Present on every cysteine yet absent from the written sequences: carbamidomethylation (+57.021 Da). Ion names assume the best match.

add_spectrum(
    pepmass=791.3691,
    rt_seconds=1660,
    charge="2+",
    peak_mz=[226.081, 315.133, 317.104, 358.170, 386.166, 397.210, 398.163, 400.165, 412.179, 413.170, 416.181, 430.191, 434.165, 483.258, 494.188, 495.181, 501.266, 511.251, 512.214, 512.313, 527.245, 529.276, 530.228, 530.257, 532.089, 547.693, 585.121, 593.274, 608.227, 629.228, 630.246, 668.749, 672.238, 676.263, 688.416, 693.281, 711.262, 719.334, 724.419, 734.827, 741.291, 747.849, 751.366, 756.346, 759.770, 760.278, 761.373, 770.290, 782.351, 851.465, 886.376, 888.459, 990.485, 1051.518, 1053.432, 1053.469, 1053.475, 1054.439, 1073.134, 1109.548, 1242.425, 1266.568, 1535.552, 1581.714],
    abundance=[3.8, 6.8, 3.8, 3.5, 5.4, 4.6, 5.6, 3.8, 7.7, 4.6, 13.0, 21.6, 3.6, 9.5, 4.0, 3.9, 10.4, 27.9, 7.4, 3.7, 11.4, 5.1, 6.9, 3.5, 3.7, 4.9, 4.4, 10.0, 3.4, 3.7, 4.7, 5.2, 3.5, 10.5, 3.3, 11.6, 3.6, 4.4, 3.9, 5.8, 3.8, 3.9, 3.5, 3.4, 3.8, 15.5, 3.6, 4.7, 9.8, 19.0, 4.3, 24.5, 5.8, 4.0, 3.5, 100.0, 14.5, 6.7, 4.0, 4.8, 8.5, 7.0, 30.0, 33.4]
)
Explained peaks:
593.27: y5
756.35: y6 +Y
1053.47: y9 +PAE
527.25: y9(2+)
734.83: y13(2+)
430.19: b4
529.28: y5-CH4SO
412.18: b4-H2O
413.17: b4-NH3
511.25: b5-H2O
782.35: parent-H2O(2+)
397.21: int(VPAE)
416.18: int(NDSV)
Potential peptides:
* LNDSVPAEYVGM[Oxidation]DR | 0.90
Modified residues: oxidation on M12
Cleavages seen: 5 of 13
From protein: Valine--tRNA ligase (valS, Q9A8N3)
Taxon: Caulobacter vibrioides
Measured neutral mass: 1580.724 Da
Residues the ladder does not order: N2-S4, P6-E8, V10-R14
Probably mixed in: NEAASGYPPYNIER (2+, m/z 790.87): b3 315.13, b4 386.17, b6 530.23, y7 888.46

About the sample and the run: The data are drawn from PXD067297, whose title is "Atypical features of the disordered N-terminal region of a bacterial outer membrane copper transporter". Sample from Caulobacter vibrioides NA1000. Conditions of this sample: strain: NA1000; medium: PYE. enzyme=trypsin. Acquisition was done on timsTOF Pro.